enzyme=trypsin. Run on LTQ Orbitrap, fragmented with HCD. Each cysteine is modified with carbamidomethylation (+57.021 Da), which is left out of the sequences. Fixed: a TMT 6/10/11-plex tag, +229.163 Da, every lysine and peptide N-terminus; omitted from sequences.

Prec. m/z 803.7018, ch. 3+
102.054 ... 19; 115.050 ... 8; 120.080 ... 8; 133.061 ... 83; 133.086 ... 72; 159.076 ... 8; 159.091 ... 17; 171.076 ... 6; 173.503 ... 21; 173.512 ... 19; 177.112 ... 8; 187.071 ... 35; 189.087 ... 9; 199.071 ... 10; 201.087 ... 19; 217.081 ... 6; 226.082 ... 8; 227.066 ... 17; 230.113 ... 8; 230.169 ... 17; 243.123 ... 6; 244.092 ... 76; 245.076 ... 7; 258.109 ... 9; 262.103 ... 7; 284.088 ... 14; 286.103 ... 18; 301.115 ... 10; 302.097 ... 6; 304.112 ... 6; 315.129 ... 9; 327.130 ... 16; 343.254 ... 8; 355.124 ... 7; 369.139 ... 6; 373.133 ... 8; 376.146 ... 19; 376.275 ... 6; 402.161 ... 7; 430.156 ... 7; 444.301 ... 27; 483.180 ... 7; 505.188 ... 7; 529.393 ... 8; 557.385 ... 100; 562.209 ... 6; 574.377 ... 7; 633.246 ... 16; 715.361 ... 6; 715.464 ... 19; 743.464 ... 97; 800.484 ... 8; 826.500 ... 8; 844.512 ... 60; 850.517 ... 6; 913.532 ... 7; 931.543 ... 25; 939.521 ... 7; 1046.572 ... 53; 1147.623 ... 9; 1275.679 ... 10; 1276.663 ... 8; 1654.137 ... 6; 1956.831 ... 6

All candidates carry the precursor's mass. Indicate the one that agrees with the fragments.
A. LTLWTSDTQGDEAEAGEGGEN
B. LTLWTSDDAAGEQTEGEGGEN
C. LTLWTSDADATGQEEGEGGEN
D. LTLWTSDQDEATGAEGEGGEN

Answer: A (LTLWTSDTQGDEAEAGEGGEN).

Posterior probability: 99%
Fragment annotation:
557.39 → b3
743.46 → b4
133.06 → y1
244.09 → y2-H2O
844.51 → b5
1046.57 → b7
187.07 → internal GE
444.30 → b2
931.54 → b6
102.05 → imm. E
376.15 → y4
201.09 → internal EA
286.10 → internal TSD-H2O
230.17 → whole tag
159.09 → imm. W
633.25 → y7
301.12 → y3-H2O
1275.68 → b9
199.07 → internal DT-H2O
189.09 → internal TS
258.11 → internal EAG
1147.62 → b8
315.13 → internal AGEG
115.05 → y1-H2O
343.25 → b1
230.11 → internal TQ
529.39 → a3
373.13 → internal GDEA
159.08 → internal GE-CO
826.50 → b5-H2O
430.16 → internal QGDE
402.16 → internal DTQG
262.10 → y2
505.19 → y5
913.53 → b6-H2O
245.08 → y2-NH3
302.10 → y3-NH3
171.08 → internal TS-H2O
304.11 → internal TSD
217.08 → internal DT
562.21 → y6